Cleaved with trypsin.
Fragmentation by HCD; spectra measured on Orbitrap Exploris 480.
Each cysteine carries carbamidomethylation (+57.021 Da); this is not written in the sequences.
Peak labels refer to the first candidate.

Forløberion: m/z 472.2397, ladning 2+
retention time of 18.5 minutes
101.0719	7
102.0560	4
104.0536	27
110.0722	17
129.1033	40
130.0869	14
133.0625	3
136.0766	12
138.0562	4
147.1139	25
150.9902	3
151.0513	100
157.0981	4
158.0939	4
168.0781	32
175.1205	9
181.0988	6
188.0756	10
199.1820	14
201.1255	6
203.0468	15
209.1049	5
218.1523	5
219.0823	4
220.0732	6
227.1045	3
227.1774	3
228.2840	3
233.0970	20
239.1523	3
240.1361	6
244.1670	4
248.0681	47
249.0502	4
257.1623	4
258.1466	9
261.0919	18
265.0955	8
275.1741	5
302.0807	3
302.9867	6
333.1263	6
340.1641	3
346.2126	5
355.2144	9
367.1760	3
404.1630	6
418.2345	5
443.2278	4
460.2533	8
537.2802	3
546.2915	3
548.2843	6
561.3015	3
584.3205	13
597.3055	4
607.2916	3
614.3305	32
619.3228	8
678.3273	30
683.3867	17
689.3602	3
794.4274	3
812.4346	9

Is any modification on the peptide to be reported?
Negative.

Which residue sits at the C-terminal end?
Lysine, written K.

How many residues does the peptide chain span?
It contains 8 residues.

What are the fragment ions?
147.1139 = y1 | 218.1523 = y2 | 355.2144 = y3 | 584.3205 = y5 | 683.3867 = y6 | 812.4346 = y7 | 261.0919 = b2 | 129.1033 = y1-H2O | 130.0869 = y1-NH3 | 201.1255 = y2-NH3 | 794.4274 = y7-H2O | 233.0970 = a2 | 367.1760 = int TQH | 101.0719 = immonium Q | 102.0560 = immonium E | 104.0536 = immonium M | 110.0722 = immonium H

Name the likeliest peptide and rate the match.
MEVTQHAK
ID confidence: 99%

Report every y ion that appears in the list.
y1, y2, y3, y5, y6 and y7.